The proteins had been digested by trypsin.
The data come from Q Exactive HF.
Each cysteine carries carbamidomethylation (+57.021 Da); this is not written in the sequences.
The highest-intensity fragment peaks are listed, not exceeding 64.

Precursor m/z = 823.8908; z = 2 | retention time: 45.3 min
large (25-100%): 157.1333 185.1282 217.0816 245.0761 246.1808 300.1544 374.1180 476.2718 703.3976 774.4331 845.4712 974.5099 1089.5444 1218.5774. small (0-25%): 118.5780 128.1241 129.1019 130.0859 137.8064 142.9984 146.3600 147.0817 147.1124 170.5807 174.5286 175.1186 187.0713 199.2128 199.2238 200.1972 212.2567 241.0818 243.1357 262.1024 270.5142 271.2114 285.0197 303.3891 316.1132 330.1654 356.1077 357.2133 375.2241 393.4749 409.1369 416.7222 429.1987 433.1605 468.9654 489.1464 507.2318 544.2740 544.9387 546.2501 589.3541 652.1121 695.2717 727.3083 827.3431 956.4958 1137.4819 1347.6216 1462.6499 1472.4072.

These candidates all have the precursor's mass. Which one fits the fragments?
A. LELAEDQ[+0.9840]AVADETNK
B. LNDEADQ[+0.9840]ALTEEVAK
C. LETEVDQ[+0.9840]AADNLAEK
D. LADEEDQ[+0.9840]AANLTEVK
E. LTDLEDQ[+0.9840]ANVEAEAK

It's D: LADEEDQ[+0.9840]AANLTEVK.

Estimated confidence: high
Assignments:
  129.1019 y1-H2O
  130.0859 y1-NH3
  147.1124 y1
  157.1333 a2
  185.1282 b2
  187.0713 AD internal
  217.0816 DE-CO internal
  245.0761 DE internal
  246.1808 y2
  300.1544 b3
  316.1132 ADE internal
  330.1654 TEV internal
  356.1077 DEE-H2O internal
  357.2133 y3-H2O
  374.1180 DEE internal
  375.2241 y3
  429.1987 b4
  476.2718 y4
  489.1464 DEED internal
  589.3541 y5
  703.3976 y6
  774.4331 y7
  845.4712 y8
  956.4958 y9-H2O
  974.5099 y9
  1089.5444 y10
  1218.5774 y11
  1347.6216 y12
  1462.6499 y13